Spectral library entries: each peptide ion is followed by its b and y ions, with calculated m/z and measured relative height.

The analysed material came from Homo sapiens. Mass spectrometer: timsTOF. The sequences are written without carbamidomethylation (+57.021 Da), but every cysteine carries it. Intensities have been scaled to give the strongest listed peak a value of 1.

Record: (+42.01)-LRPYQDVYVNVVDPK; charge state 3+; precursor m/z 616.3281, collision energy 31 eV
244.17 0.39 y2
458.26 0.37 y4
467.26 1.00 y8^2+
572.32 0.96 b4
574.30 0.76 y10^2+
695.36 0.64 b11^2+
770.44 0.70 y7
914.47 0.52 b7
933.50 0.48 y8
1077.54 0.79 b8

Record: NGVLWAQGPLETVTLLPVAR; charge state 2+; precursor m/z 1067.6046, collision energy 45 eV
271.14 0.52 b3
442.28 1.00 y4
555.36 0.38 y5
570.30 0.53 b5
641.34 0.41 b6
769.40 0.40 b7
769.49 0.52 y7
826.42 0.64 b8
1098.65 0.47 y10
1165.60 0.27 b11
1308.79 0.51 y12
1365.81 0.49 y13
1466.76 0.22 b14

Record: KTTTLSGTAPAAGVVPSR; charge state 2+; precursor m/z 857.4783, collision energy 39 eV
331.20 0.58 b3
359.20 0.88 y3
432.25 0.53 b4
545.33 0.88 b5
632.36 0.47 b6
689.38 0.36 b7
790.43 0.50 b8
853.49 0.49 y9
861.47 0.22 b9
924.53 0.29 y10
1029.56 0.36 b11
1082.60 0.68 y12
1169.63 0.62 y13
1355.75 1.00 b15
1383.76 0.20 y15

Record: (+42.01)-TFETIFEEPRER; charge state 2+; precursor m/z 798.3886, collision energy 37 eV
521.22 1.00 b4
686.36 0.84 y5
781.38 0.29 b6
815.40 0.50 y6
910.42 0.66 b7

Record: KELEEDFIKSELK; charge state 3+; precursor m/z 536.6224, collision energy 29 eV
260.20 0.52 y2
371.23 0.41 b3
389.24 0.62 y3
432.76 0.27 y7^2+
476.27 1.00 y4
490.28 0.42 y8^2+
500.27 0.76 b4
604.37 0.47 y5
610.31 0.88 b10^2+
619.32 0.63 y10^2+
629.31 0.59 b5
674.84 0.54 b11^2+
675.86 0.77 y11^2+
717.45 0.62 y6
731.38 0.24 b12^2+
740.38 0.86 y12^2+
744.34 0.71 b6
864.52 0.48 y7
891.41 0.75 b7
979.55 0.59 y8
1004.49 0.54 b8
1108.59 0.29 y9
1237.63 0.63 y10

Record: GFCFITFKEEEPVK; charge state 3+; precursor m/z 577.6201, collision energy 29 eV
343.23 0.51 y3
365.13 0.40 b3
472.28 0.52 y4
503.27 0.45 y8^2+
553.79 0.54 y9^2+
601.32 0.43 y5
610.33 0.38 y10^2+
625.28 0.14 b5
683.87 1.00 y11^2+
730.36 0.23 y6
763.88 0.97 y12^2+
858.46 0.52 y7
1005.53 0.40 y8
1106.57 0.13 y9
1219.66 0.46 y10

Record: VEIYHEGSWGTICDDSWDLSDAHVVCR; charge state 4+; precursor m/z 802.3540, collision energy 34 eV
229.12 0.21 b2
335.15 0.26 y2
428.71 0.24 y7^2+
434.22 0.23 y3
472.22 0.19 y8^2+
551.25 0.36 b9^2+
579.76 0.17 b10^2+
586.28 0.33 y10^2+
630.29 0.22 b11^2+
670.35 0.22 y5
679.32 0.54 y11^2+
686.83 0.11 b12^2+
722.84 0.22 y12^2+
766.85 0.24 b13^2+
771.37 0.10 b6
780.35 0.18 y13^2+
824.36 0.16 b14^2+
828.39 0.14 b7
837.86 0.52 y14^2+
856.41 0.15 y7
915.42 0.09 b8
917.88 1.00 y15^2+
974.42 0.09 y16^2+
1053.45 0.10 y18^2+
1056.53 0.26 y9
1101.50 0.13 b9
1158.52 0.20 b10
1171.55 0.14 y10
1259.57 0.18 b11
1283.04 0.11 y22^2+
1372.65 0.22 b12
1532.68 0.06 b13